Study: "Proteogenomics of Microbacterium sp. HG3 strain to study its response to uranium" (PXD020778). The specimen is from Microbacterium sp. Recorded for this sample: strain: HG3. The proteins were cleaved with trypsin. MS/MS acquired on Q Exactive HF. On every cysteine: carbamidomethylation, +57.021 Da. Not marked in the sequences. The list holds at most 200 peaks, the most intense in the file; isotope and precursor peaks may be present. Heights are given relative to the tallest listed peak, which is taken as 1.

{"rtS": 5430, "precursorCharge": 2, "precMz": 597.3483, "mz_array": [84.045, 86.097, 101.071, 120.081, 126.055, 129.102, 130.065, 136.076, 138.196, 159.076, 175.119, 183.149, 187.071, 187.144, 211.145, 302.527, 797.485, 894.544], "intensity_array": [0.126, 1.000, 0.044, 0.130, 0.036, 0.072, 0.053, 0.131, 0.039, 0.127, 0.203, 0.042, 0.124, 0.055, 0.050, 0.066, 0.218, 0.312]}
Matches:
1. DALPPLLEAVR: 0.90
PTMs: none
Chemical formula: C54H92N14O16
Bond coverage: 4 of 10
Order not shown by the fragments: D1-A2, P5-V10
Identified fragments: 175.12 y1, 797.49 y7, 894.54 y8, 187.07 b2, 159.08 a2, 183.15 internal LP-CO, 211.15 internal LP, 84.05 E-H2O immonium, 86.10 L/I immonium